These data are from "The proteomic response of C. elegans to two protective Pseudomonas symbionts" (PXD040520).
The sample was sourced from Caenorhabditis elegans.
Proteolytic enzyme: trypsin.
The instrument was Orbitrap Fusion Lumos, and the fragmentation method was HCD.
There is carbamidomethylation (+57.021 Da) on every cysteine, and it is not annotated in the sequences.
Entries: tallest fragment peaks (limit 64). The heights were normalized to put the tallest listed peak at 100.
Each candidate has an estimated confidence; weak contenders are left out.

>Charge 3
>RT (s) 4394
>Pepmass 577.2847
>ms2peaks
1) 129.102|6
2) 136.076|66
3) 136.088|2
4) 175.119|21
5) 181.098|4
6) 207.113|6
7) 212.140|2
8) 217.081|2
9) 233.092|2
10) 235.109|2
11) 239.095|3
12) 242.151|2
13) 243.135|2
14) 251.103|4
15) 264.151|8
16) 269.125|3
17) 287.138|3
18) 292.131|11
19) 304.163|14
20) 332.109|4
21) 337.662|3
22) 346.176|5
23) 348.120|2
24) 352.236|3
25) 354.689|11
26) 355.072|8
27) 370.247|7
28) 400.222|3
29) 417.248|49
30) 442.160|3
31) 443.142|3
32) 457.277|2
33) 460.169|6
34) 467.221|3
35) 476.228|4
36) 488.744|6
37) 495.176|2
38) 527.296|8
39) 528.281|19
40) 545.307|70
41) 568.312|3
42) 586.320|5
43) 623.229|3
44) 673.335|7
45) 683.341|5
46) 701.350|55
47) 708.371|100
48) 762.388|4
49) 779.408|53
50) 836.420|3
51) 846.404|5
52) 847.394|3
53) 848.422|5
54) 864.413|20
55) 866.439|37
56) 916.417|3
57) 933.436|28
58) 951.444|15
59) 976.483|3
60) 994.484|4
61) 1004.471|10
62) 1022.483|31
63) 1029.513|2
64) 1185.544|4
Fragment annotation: 175.119 [y1+ +R], 304.163 [y2+ +E], 417.248 [y3+ +I], 545.307 [y4+ +Q], 708.371 [y5+ +Y], 354.689 [y5++], 779.408 [y6+ +A], 866.439 [y7+ +S], 1029.513 [y8+ +Y], 370.247 [b3+ +KIQ], 457.277 [b4+ +S], 586.320 [b5+ +E], 701.350 [b6+ +D], 864.413 [b7+ +Y], 951.444 [b8+ +S], 476.228 [b8++], 1022.483 [b9+ +A], 1185.544 [b10+ +Y], 287.138 [y2-NH3+], 400.222 [y3-NH3+], 527.296 [y4-H2O+], 528.281 [y4-NH3+], 264.151 [y4-H2O++], 346.176 [y5-NH3++], 762.388 [y6-NH3+], 352.236 [b3-H2O+], 568.312 [b5-H2O+], 683.341 [b6-H2O+], 846.404 [b7-H2O+], 847.394 [b7-NH3+], 933.436 [b8-H2O+], 467.221 [b8-H2O++], 1004.471 [b9-H2O+], 836.420 [a7+], 994.484 [a9+], 207.113 [internal-AY-CO], 217.081 [internal-SE], 233.092 [internal-YS-H2O], 235.109 [internal-AY], 242.151 [internal-IQ], 243.135 [internal-IE], 251.103 [internal-YS], 292.131 [internal-YQ], 332.109 [internal-SED], 460.169 [internal-QSED], 495.176 [internal-SEDY], 136.076 [immonium Y]
Best match: KIQSEDYSAYQIER
Probability correct: 99%
Precursor mass error: +0.2 ppm
Matched intensity: 92%
Bonds covered: 11 of 13
Protein match: Vitellogenin-2 (vit-2, P05690)
Location: 1388-1401
Measured neutral mass: 1728.832 Da
Stretches of unproven order: K1-Q3